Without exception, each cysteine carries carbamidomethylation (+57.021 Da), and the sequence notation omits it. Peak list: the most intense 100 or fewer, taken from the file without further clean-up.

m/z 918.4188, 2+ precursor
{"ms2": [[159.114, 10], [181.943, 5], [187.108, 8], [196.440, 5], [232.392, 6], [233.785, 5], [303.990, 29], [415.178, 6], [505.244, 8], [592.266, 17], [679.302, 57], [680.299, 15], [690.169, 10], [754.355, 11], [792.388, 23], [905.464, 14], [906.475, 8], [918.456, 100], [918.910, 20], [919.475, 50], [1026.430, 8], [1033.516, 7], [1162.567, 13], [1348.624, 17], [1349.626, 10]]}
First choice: SVDGEGEEQLISSSENR
ID confidence: 0.99
Mods: none
Molecular formula: C72H118N22O34
Monoisotopic mass: 1834.8181 Da
Matched intensity: 43%
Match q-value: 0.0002
Peak annotations: 159.114 [a2]; 187.108 [b2]; 505.244 [y4]; 592.266 [y5]; 679.302 [y6]; 792.388 [y7]; 905.464 [y8]; 906.475 [y8 iso1]; 1026.430 [b10-H2O]; 1033.516 [y9]; 1162.567 [y10]; 1348.624 [y12]; 1349.626 [y12 iso1]

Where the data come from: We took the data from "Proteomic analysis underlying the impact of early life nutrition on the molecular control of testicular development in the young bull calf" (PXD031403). The sample under study is from Bos taurus. The sample: material: testes parenchyma. enzyme=trypsin. Instrument: Q Exactive; fragmentation: HCD.